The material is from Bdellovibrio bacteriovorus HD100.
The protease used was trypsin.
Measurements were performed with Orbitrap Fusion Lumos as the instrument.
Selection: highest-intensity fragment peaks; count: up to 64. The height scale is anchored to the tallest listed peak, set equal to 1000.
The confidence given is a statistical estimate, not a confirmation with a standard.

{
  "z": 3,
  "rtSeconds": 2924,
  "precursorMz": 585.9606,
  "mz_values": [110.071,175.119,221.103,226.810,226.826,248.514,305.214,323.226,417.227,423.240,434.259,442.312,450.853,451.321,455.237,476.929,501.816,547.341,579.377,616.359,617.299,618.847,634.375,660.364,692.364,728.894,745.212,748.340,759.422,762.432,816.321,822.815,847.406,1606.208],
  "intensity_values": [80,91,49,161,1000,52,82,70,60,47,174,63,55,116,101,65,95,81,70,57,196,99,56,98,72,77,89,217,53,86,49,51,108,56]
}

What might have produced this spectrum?
[TMTpro]-ELSQM[Oxidation]VMAEQNR
Chance of being right: 99%
Could also be: -

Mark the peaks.
748.340 y6, 617.299 y5, 434.259 b1, 847.406 y7, 175.119 y1, 762.432 b4, 305.214 intact tag, 547.341 b2, 417.227 y3, 616.359 b3-H2O, 634.375 b3

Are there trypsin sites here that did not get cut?
No, none.

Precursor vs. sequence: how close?
Calc. m/z 585.9611, error -0.9 ppm.

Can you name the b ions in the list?
b1, b2, b3 and b4.